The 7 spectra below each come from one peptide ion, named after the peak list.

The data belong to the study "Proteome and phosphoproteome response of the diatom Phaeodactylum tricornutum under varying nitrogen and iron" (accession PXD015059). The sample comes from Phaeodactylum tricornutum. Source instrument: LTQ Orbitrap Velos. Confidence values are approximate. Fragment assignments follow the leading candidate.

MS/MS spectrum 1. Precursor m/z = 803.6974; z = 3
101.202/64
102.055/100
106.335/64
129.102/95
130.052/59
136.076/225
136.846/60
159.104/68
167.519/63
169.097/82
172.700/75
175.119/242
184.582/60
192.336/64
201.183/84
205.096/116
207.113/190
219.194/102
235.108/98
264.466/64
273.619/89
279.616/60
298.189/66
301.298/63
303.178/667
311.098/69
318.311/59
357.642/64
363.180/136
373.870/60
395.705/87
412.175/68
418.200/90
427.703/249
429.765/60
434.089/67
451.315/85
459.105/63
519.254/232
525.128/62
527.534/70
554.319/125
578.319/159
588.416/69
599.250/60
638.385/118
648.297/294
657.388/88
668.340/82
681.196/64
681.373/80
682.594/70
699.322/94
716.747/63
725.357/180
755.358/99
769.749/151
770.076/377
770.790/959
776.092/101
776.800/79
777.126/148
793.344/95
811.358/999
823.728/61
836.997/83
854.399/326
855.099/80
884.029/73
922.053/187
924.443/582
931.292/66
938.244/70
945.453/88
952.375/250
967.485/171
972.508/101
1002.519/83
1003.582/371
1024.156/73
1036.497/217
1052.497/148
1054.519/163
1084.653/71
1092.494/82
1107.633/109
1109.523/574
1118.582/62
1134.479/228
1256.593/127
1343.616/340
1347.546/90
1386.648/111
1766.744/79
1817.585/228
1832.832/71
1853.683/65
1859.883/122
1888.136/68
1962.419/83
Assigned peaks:
m/z 811.36: y6
m/z 303.18: y2
m/z 924.44: y7
m/z 1109.52: y9
m/z 1343.62: y11
m/z 854.40: b5-H3PO4
m/z 648.30: y5
m/z 952.38: b5
m/z 175.12: y1
m/z 519.25: y4
m/z 1134.48: b7-H2O
m/z 136.08: imm. Y
m/z 207.11: SF-CO internal
m/z 725.36: b4-H3PO4
m/z 967.49: b6-H3PO4
m/z 1054.52: b7-H3PO4
m/z 578.32: b3-H3PO4
m/z 1052.50: y8
m/z 1256.59: y10
m/z 205.10: FG internal
m/z 102.06: imm. E
m/z 235.11: SF internal
m/z 793.34: y6-H2O
m/z 418.20: y3
m/z 1092.49: y9-NH3
Suggested sequence: (+304.21)-S(+79.97)FGM(+15.99)ELSFGQLYETDQR isolated at M+1
Probability correct: 99%
Neutral mass: 2408.070 Da (M+1 peak)

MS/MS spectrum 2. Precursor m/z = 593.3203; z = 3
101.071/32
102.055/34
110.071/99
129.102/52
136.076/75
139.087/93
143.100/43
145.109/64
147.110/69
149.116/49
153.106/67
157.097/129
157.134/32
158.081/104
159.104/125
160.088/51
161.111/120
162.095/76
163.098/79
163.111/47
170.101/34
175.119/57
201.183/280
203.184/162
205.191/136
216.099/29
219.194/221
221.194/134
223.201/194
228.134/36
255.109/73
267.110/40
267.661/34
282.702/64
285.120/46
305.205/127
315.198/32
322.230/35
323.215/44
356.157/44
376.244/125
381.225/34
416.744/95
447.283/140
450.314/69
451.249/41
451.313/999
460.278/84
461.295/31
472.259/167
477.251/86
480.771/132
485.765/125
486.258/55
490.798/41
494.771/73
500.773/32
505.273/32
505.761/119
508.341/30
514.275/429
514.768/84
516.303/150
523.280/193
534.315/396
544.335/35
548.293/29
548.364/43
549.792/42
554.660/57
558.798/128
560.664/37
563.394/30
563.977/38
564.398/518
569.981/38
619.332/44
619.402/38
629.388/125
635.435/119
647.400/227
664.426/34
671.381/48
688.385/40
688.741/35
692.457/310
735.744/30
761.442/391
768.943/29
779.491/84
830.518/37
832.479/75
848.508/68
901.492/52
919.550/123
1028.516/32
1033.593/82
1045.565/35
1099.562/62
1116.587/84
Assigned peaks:
m/z 451.31: y1
m/z 564.40: y2
m/z 534.32: b3
m/z 761.44: b5
m/z 692.46: y4
m/z 647.40: b4
m/z 516.30: b3-H2O
m/z 447.28: b2
m/z 376.24: b1
m/z 629.39: b4-H2O
m/z 919.55: y7-H3PO4
m/z 635.44: y3
m/z 1116.59: b10-H3PO4
m/z 779.49: y5
m/z 460.28: y7-H3PO4(2+)
m/z 1033.59: y8-H3PO4
m/z 832.48: b6
m/z 848.51: y6-H3PO4
m/z 282.70: y2(2+)
m/z 901.49: b7-H3PO4
m/z 619.40: a4
m/z 560.66: prec-H3PO4(3+)
m/z 228.13: IN internal
m/z 216.10: SGA internal
Suggested sequence: (+304.21)-AASINAS(+79.97)SGAIK(+304.21)
Probability correct: 98%
Error: -11.6 ppm; Neutral mass: 1776.939 Da

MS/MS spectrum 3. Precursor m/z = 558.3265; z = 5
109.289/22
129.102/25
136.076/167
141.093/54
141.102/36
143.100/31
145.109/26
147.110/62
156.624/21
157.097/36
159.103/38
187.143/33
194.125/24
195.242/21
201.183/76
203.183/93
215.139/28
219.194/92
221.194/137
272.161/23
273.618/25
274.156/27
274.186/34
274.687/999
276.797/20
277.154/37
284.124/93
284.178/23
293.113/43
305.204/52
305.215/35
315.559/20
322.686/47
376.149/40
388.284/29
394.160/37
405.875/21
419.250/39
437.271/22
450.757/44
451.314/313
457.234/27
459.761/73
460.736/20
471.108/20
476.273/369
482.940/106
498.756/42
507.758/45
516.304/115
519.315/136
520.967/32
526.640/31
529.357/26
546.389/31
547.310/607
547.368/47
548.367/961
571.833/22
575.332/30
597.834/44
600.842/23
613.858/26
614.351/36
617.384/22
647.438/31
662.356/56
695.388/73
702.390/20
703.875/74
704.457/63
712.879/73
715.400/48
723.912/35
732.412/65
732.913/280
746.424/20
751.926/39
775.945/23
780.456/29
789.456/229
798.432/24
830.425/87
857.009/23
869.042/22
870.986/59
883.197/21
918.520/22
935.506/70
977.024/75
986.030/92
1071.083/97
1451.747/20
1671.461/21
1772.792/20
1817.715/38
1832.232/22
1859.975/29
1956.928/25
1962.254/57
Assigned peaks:
m/z 274.69: y2(2+)
m/z 548.37: y2
m/z 547.31: b4
m/z 476.27: b3
m/z 451.31: y1
m/z 732.91: b10(2+)
m/z 789.46: b11(2+)
m/z 136.08: imm. Y
m/z 519.32: a4
m/z 1071.08: b16(2+)
m/z 284.12: PAD internal
m/z 986.03: b14(2+)
m/z 830.43: b7
m/z 977.02: b14-H2O(2+)
m/z 935.51: b13(2+)
m/z 704.46: y4
m/z 870.99: b12(2+)
m/z 715.40: b6
m/z 293.11: YE internal
m/z 376.15: YET-H2O internal
m/z 419.25: b2
m/z 394.16: YET internal
m/z 277.15: LY internal
m/z 157.10: GV internal
m/z 723.91: b10-H2O(2+)
m/z 305.22: whole tag
m/z 187.14: TL-CO internal
m/z 546.39: K(+304.21)L internal
m/z 647.44: y3
m/z 780.46: b11-H2O(2+)
m/z 215.14: TL internal
m/z 129.10: GV-CO internal
m/z 272.16: TLG internal
m/z 918.52: PADTTK(+304.21) internal
Suggested sequence: (+304.21)-GGGAPADTTK(+304.21)LYETLGVPK(+304.21)
Probability correct: 99%
Error: +0.5 ppm; Neutral mass: 2786.596 Da

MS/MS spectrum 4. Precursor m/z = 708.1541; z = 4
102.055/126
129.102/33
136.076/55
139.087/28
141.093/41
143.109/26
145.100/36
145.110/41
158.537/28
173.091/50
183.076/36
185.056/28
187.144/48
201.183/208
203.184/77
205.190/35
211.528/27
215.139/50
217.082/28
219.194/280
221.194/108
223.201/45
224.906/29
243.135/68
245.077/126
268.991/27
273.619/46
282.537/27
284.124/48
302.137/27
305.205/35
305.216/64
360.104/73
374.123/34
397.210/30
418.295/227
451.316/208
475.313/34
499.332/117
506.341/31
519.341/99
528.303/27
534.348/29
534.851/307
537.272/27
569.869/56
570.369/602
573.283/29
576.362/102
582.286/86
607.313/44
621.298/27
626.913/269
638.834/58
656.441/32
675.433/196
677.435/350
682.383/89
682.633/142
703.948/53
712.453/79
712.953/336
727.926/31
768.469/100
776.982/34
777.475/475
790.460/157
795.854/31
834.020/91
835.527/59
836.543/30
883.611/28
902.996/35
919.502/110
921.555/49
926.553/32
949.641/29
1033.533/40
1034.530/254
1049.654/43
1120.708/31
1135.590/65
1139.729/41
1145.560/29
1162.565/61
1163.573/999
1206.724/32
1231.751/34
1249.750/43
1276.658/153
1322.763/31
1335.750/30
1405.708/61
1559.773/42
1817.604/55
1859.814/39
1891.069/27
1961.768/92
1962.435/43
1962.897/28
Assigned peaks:
m/z 1163.57: b8
m/z 570.37: y5(2+)
m/z 777.48: y9(2+)
m/z 677.44: y7(2+)
m/z 712.95: y8(2+)
m/z 534.85: y4(2+)
m/z 626.91: y6(2+)
m/z 1034.53: b7
m/z 418.30: b1
m/z 451.32: y1
m/z 675.43: b4
m/z 790.46: b5
m/z 1276.66: b9
m/z 245.08: DE internal
m/z 102.06: imm. E
m/z 499.33: y3(2+)
m/z 919.50: b6
m/z 576.36: b3
m/z 768.47: y9-H2O(2+)
m/z 519.34: b2
m/z 834.02: y10(2+)
m/z 360.10: DED internal
m/z 243.14: EI internal
m/z 1135.59: a8
m/z 305.22: whole tag
m/z 1405.71: b10
m/z 703.95: y8-H2O(2+)
m/z 215.14: TI internal
m/z 173.09: AT internal
m/z 187.14: TI-CO internal
m/z 284.12: EAT-H2O internal
m/z 1559.77: b12-H2O
m/z 1139.73: y5
m/z 145.10: AT-CO internal
m/z 374.12: EDE internal
m/z 1145.56: b8-H2O
m/z 883.61: y2
m/z 217.08: DE-CO internal
m/z 302.14: EAT internal
Suggested sequence: (+304.21)-LTGVDEDEIEATIAANK(+304.21)K(+304.21)
Probability correct: 99%
Error: -0.9 ppm; Neutral mass: 2828.587 Da

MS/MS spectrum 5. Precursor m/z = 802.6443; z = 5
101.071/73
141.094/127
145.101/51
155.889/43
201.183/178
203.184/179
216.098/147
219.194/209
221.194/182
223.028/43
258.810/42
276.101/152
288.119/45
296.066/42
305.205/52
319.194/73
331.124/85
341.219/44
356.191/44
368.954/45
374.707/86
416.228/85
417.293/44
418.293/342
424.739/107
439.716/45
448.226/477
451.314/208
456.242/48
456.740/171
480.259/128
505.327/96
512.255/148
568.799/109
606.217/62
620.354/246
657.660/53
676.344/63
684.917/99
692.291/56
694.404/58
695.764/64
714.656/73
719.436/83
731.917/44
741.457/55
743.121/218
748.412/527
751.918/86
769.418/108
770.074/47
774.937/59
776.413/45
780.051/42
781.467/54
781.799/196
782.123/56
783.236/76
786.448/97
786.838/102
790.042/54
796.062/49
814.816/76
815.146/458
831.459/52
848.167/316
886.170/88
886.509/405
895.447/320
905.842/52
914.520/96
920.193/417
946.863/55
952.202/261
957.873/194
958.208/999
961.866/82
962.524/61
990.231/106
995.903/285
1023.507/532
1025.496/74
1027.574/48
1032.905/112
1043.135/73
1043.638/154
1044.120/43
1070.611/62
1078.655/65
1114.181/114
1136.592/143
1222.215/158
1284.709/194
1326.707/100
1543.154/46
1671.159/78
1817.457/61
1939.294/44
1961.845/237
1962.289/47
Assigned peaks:
m/z 958.21: y18(3+)
m/z 1023.51: b6
m/z 748.41: b4
m/z 815.15: y14(3+)
m/z 920.19: y17(3+)
m/z 886.51: y16(3+)
m/z 418.29: b1
m/z 895.45: b5
m/z 848.17: y15(3+)
m/z 995.90: y19(3+)
m/z 620.35: b3
m/z 743.12: y12(3+)
m/z 451.31: y1
m/z 781.80: y13(3+) isotope
m/z 1222.22: y14(2+)
m/z 1043.64: y10(2+) isotope
m/z 276.10: QM(+15.99) internal
m/z 216.10: NT internal
m/z 1136.59: b7
m/z 1114.18: y12(2+)
m/z 684.92: y6(2+)
m/z 505.33: b2
m/z 331.12: SDQ internal
m/z 719.44: y11(3+)
m/z 1043.14: y10(2+)
m/z 101.07: imm. Q
m/z 1078.66: y11(2+)
m/z 695.76: y10(3+)
m/z 694.40: y3
m/z 782.12: y13(3+) 2nd isotope
m/z 741.46: y7(2+)
m/z 781.47: y13(3+)
m/z 831.46: b5-CH4SO
m/z 288.12: TDA internal
m/z 356.19: QIN internal
Suggested sequence: (+304.21)-ISDQM(+15.99)QINTDVTDAAGNK(+304.21)IEIK(+304.21)QDK(+304.21) isolated at M+1
Probability correct: 95%
Neutral mass: 4008.185 Da (M+1 peak)

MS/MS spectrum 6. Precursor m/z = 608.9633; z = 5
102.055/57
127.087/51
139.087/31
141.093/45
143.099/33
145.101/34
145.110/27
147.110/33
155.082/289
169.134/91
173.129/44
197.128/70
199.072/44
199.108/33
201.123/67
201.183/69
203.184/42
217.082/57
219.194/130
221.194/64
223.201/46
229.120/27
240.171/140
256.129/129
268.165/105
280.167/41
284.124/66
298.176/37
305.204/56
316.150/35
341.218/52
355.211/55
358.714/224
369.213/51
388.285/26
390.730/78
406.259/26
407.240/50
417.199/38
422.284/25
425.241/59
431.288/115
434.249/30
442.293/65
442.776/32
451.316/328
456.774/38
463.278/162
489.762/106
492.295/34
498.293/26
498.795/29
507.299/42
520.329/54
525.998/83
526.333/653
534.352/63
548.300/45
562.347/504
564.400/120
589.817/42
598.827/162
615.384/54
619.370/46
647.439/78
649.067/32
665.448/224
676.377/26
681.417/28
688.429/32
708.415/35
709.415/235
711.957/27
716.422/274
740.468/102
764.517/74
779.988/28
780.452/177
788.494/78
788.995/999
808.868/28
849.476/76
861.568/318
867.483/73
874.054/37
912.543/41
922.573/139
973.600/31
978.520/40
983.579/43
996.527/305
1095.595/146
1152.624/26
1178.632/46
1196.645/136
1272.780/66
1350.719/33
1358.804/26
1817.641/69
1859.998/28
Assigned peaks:
m/z 789.00: y9(2+)
m/z 526.33: y9(3+)
m/z 562.35: b3
m/z 451.32: y1
m/z 861.57: y5
m/z 996.53: b7
m/z 155.08: PG internal
m/z 716.42: PGEK(+304.21) internal
m/z 709.42: b4
m/z 665.45: y3
m/z 780.45: b5
m/z 463.28: b2
m/z 1095.60: b8
m/z 922.57: y12(2+)
m/z 1196.65: b9
m/z 256.13: TPG internal
m/z 564.40: y2
m/z 431.29: y5(2+)
m/z 268.17: PGI internal
m/z 740.47: y8(2+)
m/z 169.13: PV-CO internal
m/z 647.44: y6(2+)
m/z 849.48: b6-H2O
m/z 764.52: y4
m/z 867.48: b6
m/z 197.13: PV internal
m/z 201.12: VT internal
m/z 284.12: PGE internal
m/z 534.35: a3
m/z 217.08: SE internal
m/z 102.06: imm. E
m/z 615.38: y12(3+)
m/z 369.21: TPGI internal
m/z 127.09: PG-CO internal
m/z 619.37: GEK(+304.21) internal
m/z 1178.63: b9-H2O
m/z 173.13: VT-CO internal
m/z 199.07: SE-H2O internal
m/z 280.17: VTP-H2O internal
m/z 912.54: PGEK(+304.21)PV internal
m/z 978.52: b7-H2O
m/z 417.20: SEVT internal
m/z 874.05: y11(2+)
m/z 298.18: VTP internal
m/z 316.15: SEV internal
m/z 1350.72: b11
m/z 199.11: TP internal
m/z 649.07: y13(3+)
m/z 779.99: y9-H2O(2+)
m/z 681.42: a4
m/z 229.12: EV internal
m/z 711.96: y7(2+)
m/z 406.26: b1
m/z 422.28: y5-H2O(2+)
Suggested sequence: (+304.21)-TGVFASEVTPGIPGEK(+304.21)PVTIK(+304.21) isolated at M+1
Probability correct: 99%
Neutral mass: 3039.780 Da (M+1 peak)

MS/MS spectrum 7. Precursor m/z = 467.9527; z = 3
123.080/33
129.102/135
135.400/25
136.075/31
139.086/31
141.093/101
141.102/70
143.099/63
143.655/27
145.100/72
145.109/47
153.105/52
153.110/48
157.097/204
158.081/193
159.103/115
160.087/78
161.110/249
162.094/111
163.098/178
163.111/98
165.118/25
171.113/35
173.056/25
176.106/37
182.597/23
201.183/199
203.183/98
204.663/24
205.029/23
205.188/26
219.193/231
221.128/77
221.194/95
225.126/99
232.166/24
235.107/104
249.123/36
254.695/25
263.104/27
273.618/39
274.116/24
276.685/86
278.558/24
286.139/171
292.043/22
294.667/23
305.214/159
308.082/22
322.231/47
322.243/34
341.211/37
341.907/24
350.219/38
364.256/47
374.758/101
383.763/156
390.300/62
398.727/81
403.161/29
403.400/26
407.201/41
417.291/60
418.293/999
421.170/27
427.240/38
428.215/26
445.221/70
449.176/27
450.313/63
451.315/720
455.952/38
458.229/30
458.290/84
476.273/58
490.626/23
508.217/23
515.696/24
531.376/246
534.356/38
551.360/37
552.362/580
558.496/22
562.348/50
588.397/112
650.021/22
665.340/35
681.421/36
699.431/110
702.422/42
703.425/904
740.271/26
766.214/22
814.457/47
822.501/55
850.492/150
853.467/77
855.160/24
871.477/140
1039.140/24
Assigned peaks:
m/z 418.29: b1
m/z 703.43: b4
m/z 451.32: y1
m/z 552.36: y2
m/z 531.38: b2
m/z 286.14: IGD internal
m/z 305.21: whole tag
m/z 850.49: b5
m/z 871.48: y5
m/z 588.40: b3
m/z 699.43: y3
m/z 235.11: DF-CO internal
m/z 276.69: y2(2+)
m/z 398.73: y4-H2O(2+)
m/z 853.47: y5-H2O
m/z 221.13: FT-CO internal
m/z 390.30: a1
m/z 822.50: a5
m/z 814.46: y4
m/z 534.36: y2-H2O
m/z 350.22: y3(2+)
m/z 427.24: y5-H2O(2+)
m/z 341.21: y3-H2O(2+)
m/z 681.42: y3-H2O
m/z 249.12: FT internal
m/z 171.11: IG internal
m/z 263.10: DF internal
m/z 421.17: GDFT internal
m/z 173.06: GD internal
Suggested sequence: (+304.21)-IIGDFTK(+304.21)
Probability correct: 99%
Error: -9.0 ppm; Neutral mass: 1400.836 Da